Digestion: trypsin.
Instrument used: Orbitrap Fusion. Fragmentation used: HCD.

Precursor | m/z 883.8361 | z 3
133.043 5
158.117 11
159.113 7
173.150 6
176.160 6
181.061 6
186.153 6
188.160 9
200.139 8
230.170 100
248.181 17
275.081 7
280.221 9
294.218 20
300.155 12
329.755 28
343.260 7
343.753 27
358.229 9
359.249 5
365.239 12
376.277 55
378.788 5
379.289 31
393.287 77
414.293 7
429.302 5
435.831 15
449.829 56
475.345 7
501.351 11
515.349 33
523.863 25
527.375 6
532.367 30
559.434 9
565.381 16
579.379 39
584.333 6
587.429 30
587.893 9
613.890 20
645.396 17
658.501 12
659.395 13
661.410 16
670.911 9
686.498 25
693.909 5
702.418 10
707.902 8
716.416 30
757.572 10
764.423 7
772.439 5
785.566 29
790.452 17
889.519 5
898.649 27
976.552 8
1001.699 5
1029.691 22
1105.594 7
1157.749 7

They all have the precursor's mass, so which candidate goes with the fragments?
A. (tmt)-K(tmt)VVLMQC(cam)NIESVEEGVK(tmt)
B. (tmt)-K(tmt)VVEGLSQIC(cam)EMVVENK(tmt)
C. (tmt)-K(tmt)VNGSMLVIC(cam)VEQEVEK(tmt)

(tmt)-K(tmt)VVLMQC(cam)NIESVEEGVK(tmt) (A). Matched b and y ions by option: 22 for A, 7 for B and 5 for C.

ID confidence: almost certain, 99%
Peak labels: 230.17 intact tag, 393.29 b3++, 449.83 b4++, 376.28 y1, 579.38 b6++, 515.35 b5++, 716.42 b8++, 587.43 b1, 532.37 y3, 785.57 b3, 343.75 b2++, 898.65 b4, 686.50 b2, 1029.69 b5, 294.22 b1++, 790.45 y5, 661.41 y4, 659.40 b7++, 658.50 a2, 757.57 a3, 559.43 a1, 707.90 b8-NH3++, 976.55 y7, 1157.75 b6, 1105.59 y8, 475.35 y2, 275.08 int. C(cam)N, 772.44 y5-H2O, 1001.70 a5, 889.52 y6, 133.04 C(cam) immonium, 359.25 y1-NH3